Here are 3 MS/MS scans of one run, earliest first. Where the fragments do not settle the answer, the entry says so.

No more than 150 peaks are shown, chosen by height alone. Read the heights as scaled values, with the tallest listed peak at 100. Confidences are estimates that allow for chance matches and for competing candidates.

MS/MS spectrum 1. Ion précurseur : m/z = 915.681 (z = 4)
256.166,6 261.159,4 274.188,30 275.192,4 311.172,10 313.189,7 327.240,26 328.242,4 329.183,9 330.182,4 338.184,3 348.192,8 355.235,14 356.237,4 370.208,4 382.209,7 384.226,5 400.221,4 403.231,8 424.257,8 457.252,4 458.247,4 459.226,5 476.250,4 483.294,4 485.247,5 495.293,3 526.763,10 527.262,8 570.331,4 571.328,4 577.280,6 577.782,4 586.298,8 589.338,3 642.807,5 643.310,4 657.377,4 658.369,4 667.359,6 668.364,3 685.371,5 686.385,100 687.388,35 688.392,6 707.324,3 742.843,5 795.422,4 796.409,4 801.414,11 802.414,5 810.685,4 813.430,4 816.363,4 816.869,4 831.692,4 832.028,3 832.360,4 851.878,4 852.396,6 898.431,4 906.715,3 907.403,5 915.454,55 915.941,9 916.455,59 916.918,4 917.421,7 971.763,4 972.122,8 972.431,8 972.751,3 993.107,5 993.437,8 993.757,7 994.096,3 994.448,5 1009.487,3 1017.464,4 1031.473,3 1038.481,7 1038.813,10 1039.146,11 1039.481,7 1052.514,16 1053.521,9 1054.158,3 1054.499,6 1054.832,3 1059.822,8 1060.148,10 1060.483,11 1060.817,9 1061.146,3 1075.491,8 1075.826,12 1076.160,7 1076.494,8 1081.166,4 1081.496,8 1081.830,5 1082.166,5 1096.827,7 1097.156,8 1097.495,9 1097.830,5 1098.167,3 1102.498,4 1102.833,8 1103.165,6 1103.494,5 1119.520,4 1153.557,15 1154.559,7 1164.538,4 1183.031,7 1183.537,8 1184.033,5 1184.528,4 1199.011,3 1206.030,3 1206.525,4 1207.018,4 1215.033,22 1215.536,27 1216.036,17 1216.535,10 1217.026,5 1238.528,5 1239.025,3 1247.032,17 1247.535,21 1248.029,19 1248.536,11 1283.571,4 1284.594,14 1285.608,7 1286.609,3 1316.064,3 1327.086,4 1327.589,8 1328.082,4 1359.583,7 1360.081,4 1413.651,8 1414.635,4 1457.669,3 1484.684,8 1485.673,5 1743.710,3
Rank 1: VAAIQSIFISHPTGEM(+15.99)MQAM(+15.99)AEMTHNDPSVEVR
Match confidence: 0.70
Alternatives: VAAIQSIFISHPTGEMM(+15.99)QAM(+15.99)AEMTHNDPSVEVR, probability 0.25
The fragments leave the site open.
Marked peaks for the first candidate: 256.166 -> internal-AAI | 261.159 -> internal-IF | 274.188 -> y2 | 275.192 -> y2 M+1 | 311.172 -> internal-IQS-H2O | 313.189 -> internal-AIQ | 327.240 -> a4 | 328.242 -> a4 M+1 | 329.183 -> internal-IQS | 330.182 -> internal-SIF-H2O | 338.184 -> internal-ISH | 348.192 -> internal-SIF | 355.235 -> b4 | 356.237 -> b4 M+1 | 384.226 -> internal-AAIQ | 400.221 -> internal-AIQS | 403.231 -> y3 | 476.250 -> internal-QSIF | 483.294 -> b5 | 526.763 -> y9^2 | 527.262 -> y9^2 M+1 | 570.331 -> b6 | 571.328 -> y5-H2O | 577.280 -> y10^2 | 577.782 -> y10^2 M+1 | 589.338 -> y5 | 642.807 -> y11^2 | 643.310 -> y11^2 M+1 | 686.385 -> y6 | 687.388 -> y6 M+1 | 688.392 -> y6 M+2 | 707.324 -> y12^2 | 742.843 -> y13^2 | 801.414 -> y7 | 802.414 -> y7 M+1 | 816.363 -> y14^2 | 816.869 -> y14^2 M+1 | 831.692 -> y22^3 | 832.028 -> y22^3 M+1 | 832.360 -> y22^3 M+2 | 851.878 -> y15^2 | 898.431 -> y8-NH3 | 907.403 -> y16-NH3^2 | 972.431 -> y17-H2O^2 | 993.107 -> y26^3 | 993.437 -> y26^3 M+1 | 1052.514 -> y9 | 1053.521 -> y9 M+1 | 1059.822 -> y28^3 | 1060.148 -> y28^3 M+1 | 1060.483 -> y28^3 M+2 | 1060.817 -> y28^3 M+3 | 1102.498 -> y29^3 | 1102.833 -> y29^3 M+1 | 1103.165 -> y29^3 M+2 | 1103.494 -> y29^3 M+3 | 1153.557 -> y10 | 1154.559 -> y10 M+1 | 1215.033 -> y22-CH4SO^2 | 1215.536 -> y22-CH4SO^2 M+1 | 1216.036 -> y22-CH4SO^2 M+2 | 1216.535 -> y22-CH4SO^2 M+3 | 1238.528 -> y22-NH3^2 | 1239.025 -> y22-NH3^2 M+1 | 1247.032 -> y22^2 | 1247.535 -> y22^2 M+1 | 1248.029 -> y22^2 M+2 | 1248.536 -> y22^2 M+3 | 1284.594 -> y11 | 1285.608 -> y11 M+1 | 1286.609 -> y11 M+2 | 1413.651 -> y12 | 1484.684 -> y13

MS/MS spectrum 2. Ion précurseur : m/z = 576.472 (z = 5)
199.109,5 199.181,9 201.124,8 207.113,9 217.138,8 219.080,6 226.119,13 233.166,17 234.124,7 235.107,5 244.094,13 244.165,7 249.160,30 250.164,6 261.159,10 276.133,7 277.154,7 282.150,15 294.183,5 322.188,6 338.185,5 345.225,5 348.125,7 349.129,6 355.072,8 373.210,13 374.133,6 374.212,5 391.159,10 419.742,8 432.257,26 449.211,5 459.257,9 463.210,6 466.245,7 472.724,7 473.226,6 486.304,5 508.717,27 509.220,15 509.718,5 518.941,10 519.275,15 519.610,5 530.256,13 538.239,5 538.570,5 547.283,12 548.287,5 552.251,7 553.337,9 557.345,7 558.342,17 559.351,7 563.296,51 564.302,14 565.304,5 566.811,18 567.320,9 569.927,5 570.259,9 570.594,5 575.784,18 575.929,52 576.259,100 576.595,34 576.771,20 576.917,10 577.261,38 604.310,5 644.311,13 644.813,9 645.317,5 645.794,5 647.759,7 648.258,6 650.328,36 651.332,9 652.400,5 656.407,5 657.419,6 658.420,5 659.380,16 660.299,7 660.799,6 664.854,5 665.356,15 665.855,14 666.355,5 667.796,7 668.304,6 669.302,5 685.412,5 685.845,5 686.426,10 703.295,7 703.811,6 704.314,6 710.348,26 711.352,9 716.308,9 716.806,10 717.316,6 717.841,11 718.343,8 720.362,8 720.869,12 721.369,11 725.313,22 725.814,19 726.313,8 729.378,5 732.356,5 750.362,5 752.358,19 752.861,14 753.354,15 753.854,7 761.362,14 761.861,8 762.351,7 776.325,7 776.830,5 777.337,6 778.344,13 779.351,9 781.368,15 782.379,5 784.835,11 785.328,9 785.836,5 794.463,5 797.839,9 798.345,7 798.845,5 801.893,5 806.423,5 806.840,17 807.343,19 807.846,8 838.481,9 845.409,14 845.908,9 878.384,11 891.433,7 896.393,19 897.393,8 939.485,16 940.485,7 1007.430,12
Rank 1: AIVM(+15.99)AHAPDHVEFSVSFQDMSPQYR
Match confidence: 0.90
Alternatives: none
Modifications: oxidation on M4 | Matched intensity: 22% | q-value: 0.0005 | Residues whose order the peaks leave open: A1-H10, V11-E12, V15-Q18, Y24-R25
Marked peaks: 282.150 -> y4^2 | 338.185 -> y2 | 391.159 -> internal-FQD | 449.211 -> y3-NH3 | 466.245 -> y3 | 530.256 -> b10^2 | 563.296 -> y4 | 564.302 -> y4 M+1 | 565.304 -> y4 M+2 | 644.311 -> b12^2 | 644.813 -> b12^2 M+1 | 645.317 -> b12^2 M+2 | 650.328 -> y5 | 651.332 -> y5 M+1 | 717.841 -> b13^2 | 718.343 -> b13^2 M+1 | 752.358 -> b14-H2O^2 | 752.861 -> b14-H2O^2 M+1 | 761.362 -> b14^2 | 761.861 -> b14^2 M+1 | 781.368 -> y6 | 801.893 -> b15-H2O^2 | 845.409 -> b16-H2O^2 | 845.908 -> b16-H2O^2 M+1 | 878.384 -> y7-H2O | 896.393 -> y7 | 897.393 -> y7 M+1 | 1007.430 -> y8-NH3

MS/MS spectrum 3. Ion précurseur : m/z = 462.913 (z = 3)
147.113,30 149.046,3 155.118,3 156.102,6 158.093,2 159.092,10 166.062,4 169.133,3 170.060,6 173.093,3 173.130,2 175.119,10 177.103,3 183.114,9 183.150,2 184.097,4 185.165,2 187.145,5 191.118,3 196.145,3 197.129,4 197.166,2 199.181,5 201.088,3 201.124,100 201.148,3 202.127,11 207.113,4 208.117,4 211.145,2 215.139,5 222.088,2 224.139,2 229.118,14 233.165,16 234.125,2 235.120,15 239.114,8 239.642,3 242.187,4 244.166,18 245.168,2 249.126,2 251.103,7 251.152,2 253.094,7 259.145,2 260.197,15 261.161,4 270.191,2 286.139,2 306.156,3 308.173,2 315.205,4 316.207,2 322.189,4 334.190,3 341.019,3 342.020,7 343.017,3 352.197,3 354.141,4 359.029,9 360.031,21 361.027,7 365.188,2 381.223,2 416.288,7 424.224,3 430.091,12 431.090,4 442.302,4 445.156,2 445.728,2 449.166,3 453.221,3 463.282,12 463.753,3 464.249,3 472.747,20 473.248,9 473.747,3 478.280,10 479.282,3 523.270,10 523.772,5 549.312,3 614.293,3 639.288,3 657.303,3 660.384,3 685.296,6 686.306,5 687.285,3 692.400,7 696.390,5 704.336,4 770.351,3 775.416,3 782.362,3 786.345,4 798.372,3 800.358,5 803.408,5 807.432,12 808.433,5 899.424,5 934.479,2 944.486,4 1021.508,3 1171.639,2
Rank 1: DLLTHDFEGVLK
Match confidence: 0.98
Alternatives: none
Modifications: none | Matched intensity: 39% | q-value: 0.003 | Residues whose order the peaks leave open: D1-L2, F7-E8, G9-V10
Marked peaks: 147.113 -> y1 | 201.124 -> a2 | 202.127 -> a2 M+1 | 229.118 -> b2 | 242.187 -> y2-H2O | 260.197 -> y2 | 286.139 -> internal-EGV | 334.190 -> internal-LTH-H2O | 352.197 -> internal-LTH | 354.141 -> internal-THD | 416.288 -> y4 | 449.166 -> internal-DFEG | 472.747 -> y8^2 | 473.248 -> y8^2 M+1 | 473.747 -> y8^2 M+2 | 523.270 -> y9^2 | 523.772 -> y9^2 M+1 | 692.400 -> y6 | 807.432 -> y7 | 808.433 -> y7 M+1 | 944.486 -> y8

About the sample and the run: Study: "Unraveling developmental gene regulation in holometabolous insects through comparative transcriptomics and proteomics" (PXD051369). Organism of origin: Bombyx mori. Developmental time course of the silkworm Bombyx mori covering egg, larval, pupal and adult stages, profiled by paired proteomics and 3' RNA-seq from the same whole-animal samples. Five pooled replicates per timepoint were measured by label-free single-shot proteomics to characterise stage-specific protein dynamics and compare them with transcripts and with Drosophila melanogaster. Conditions of this sample: material: whole animal; time: egg, freshly laid (white); stage: egg. Cleaved with trypsin. The instrument in this experiment was Orbitrap Exploris 480; ions were fragmented by HCD.